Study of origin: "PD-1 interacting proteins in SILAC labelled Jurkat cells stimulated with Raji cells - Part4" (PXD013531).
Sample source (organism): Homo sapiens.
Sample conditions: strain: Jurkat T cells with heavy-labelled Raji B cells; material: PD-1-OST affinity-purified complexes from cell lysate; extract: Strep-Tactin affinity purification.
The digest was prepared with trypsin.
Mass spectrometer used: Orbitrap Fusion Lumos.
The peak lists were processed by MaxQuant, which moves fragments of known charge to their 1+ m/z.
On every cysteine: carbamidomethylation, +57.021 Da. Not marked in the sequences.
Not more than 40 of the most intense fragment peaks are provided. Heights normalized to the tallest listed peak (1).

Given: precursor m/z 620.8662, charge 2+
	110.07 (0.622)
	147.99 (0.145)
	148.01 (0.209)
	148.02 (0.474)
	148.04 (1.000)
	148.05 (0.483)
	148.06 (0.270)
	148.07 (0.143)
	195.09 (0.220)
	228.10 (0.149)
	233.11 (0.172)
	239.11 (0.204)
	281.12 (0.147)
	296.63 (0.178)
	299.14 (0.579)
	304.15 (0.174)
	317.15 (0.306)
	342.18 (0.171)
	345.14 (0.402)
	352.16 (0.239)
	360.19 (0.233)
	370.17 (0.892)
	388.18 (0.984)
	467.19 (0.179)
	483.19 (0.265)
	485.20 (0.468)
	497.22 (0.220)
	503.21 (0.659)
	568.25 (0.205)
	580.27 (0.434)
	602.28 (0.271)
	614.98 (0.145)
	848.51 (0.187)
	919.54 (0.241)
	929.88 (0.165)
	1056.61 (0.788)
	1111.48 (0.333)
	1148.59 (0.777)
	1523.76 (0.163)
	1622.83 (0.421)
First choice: LAHALLHTQTK(+8.01)
How sure: 0.45
Runners-up: none found
Precursor neutral mass: 1239.718 Da
Ion assignments: [(1056.61, "y9+"), (110.07, "immonium H"), (919.54, "y8+"), (848.51, "y7+")]